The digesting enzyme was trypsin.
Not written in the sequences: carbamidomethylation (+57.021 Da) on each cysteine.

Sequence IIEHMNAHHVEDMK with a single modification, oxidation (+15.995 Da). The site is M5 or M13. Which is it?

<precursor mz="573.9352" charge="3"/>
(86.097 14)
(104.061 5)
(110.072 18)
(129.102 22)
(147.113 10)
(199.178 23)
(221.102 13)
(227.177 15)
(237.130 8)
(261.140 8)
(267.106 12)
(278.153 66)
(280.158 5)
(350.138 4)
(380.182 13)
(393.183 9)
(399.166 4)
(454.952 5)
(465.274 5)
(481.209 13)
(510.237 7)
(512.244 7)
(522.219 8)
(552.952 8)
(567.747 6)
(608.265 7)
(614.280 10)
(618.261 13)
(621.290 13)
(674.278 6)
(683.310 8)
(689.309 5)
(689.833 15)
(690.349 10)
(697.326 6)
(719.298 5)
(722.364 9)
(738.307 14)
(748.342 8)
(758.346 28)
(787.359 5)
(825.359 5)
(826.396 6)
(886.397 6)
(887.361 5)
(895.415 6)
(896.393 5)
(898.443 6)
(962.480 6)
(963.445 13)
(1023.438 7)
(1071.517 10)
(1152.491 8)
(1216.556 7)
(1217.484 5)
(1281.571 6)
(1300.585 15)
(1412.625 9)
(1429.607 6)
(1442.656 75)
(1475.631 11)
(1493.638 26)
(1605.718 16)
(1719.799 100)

M5 accounts for y2 at 278.153, y6 at 758.346 and b12 at 1442.656, which M13 cannot do. The modification is located at M5, i.e. IIEHM(+15.99)NAHHVEDMK.

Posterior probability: 99%
Assignments:
86.097	Imm-L/I
110.072	Imm-H
129.102	y1-H2O
147.113	y1
199.178	a2
227.177	b2
267.106	int. EH
278.153	y2
393.183	y3
481.209	int. HVED
522.219	y4
614.280	y10++
621.290	y5
674.278	y11-NH3++
738.307	y12-H2O++
758.346	y6
787.359	b13++
895.415	y7
962.480	b8
1300.585	y11-CH4SO
1442.656	b12
1475.631	y12-H2O
1493.638	y12
1719.799	precursor